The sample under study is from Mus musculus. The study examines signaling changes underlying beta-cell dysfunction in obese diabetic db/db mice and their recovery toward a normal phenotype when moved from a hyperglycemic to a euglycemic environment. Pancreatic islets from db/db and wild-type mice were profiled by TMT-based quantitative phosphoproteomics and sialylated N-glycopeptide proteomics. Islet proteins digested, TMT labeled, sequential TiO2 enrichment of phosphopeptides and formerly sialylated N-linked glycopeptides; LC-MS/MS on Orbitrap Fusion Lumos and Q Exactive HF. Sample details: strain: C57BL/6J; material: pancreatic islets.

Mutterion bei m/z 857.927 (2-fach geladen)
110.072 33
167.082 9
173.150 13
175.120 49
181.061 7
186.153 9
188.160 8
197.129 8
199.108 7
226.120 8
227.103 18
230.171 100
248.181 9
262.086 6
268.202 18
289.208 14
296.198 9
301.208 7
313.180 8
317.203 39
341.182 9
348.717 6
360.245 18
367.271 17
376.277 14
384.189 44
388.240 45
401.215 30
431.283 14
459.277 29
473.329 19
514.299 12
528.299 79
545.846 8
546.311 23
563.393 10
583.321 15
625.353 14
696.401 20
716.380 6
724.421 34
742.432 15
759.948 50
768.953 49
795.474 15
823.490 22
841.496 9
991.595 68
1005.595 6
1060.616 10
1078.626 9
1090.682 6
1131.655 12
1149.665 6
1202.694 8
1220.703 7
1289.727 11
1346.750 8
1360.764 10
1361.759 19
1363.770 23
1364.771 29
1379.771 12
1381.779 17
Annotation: y1 175.120, y3 401.215, y4 514.299, b1 317.203, b2 388.240, b3 459.277, y3-NH3 384.189, y5-H3PO4 583.321, y6-H3PO4 696.401, y7-H3PO4 795.474, y9-H3PO4 991.595, b4-H3PO4 528.299, b5-H3PO4 625.353, b6-H3PO4 724.421, b7-H3PO4 823.490, a1 289.208, a2 360.245, a3 431.283, int(PV) 197.129, int(PE-CO) 199.108, int(PE) 227.103, int(PVV) 296.198, cleaved tag 230.171
Top hit: (+229.16)-SAAS(+79.97)PVVIS(+79.97)IPER 99%
Modifications: a TMT 6/10/11-plex tag on the N-terminus, phosphorylation on S4 and phosphorylation on S9
Theoretical neutral mass: 1713.8307 Da
Bond coverage: 6 of 12
Protein: Protein SON (Son, Q9QX47)
Residues: 1791-1803
Species: Mus musculus
Order not shown by the fragments: S4-S9, P11-E12